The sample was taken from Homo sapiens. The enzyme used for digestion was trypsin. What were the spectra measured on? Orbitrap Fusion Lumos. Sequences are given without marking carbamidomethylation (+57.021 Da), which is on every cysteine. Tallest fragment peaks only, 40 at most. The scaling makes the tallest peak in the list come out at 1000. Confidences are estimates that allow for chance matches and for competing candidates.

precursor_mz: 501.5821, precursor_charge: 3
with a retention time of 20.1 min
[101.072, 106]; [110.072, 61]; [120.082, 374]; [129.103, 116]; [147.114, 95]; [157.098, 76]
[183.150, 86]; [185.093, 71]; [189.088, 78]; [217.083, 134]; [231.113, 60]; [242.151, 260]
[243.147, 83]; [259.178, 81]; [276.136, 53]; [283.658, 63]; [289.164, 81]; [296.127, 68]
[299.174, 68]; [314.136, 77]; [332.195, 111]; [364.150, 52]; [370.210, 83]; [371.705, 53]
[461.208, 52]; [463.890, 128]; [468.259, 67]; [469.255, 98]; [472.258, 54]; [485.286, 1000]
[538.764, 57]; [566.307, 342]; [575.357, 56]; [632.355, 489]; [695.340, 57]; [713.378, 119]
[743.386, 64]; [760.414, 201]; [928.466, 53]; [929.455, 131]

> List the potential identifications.
LPSEFSQ(deam)FPHGQK
Match confidence: good, 95%

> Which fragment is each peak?
- imm Q, 101.07
- imm H, 110.07
- imm F, 120.08
- y(1)-18, 129.10
- y(1), 147.11
- a(2), 183.15
- y(5)^2, 283.66
- internal-PSE-18, 296.13
- internal-PSE, 314.14
- y(3), 332.20
- internal-SEF, 364.15
- internal-PSEF, 461.21
- y(12)^3, 463.89
- y(4), 469.26
- y(9)^2, 538.76
- y(5), 566.31
- y(6), 713.38
- y(8), 929.46